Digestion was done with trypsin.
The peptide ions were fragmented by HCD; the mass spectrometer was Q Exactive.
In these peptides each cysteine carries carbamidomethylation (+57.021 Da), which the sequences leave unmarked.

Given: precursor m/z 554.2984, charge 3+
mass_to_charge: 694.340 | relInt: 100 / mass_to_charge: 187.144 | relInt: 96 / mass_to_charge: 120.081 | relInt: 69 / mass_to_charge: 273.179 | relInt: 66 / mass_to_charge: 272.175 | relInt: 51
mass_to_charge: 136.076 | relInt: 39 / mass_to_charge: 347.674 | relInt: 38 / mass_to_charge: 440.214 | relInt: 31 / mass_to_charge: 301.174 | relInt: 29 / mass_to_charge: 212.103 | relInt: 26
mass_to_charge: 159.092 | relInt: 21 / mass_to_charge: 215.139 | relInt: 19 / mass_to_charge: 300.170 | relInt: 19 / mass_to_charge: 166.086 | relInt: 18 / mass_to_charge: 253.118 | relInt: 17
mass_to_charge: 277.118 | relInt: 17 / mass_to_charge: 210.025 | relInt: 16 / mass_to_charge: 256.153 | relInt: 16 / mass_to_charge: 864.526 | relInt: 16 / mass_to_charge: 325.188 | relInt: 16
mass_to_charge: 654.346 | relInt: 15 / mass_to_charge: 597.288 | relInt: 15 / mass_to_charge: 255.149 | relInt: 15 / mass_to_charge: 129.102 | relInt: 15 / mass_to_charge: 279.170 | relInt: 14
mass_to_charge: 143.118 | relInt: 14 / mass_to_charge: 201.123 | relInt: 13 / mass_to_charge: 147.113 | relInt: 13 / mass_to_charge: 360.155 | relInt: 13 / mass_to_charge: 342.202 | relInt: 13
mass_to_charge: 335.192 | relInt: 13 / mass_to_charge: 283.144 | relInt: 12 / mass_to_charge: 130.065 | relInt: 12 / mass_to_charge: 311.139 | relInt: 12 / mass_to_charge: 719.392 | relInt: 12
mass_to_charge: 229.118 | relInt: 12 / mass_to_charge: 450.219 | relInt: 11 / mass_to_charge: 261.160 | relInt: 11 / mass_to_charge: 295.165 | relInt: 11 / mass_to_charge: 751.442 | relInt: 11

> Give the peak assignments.
694.340 is y6, 187.144 is a2, 120.081 is immonium F, 347.674 is y6²⁺, 440.214 is PNLD internal, 212.103 is PN internal, 215.139 is b2, 325.188 is IPN internal, 654.346 is b6, 597.288 is y5, 129.102 is y1-H2O, 201.123 is LD-CO internal, 147.113 is y1, 360.155 is PFD internal, 335.192 is y3, 229.118 is LD internal, 450.219 is y4

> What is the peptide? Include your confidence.
TIPNLDTLVPFDSTK (confidence 99%)

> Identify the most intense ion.
Peak at m/z 694.340, assigned y6: the last 6 residues (PFDSTK), charge 1+.

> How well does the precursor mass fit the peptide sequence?
We calculate m/z 554.2979, so the error is +0.9 ppm.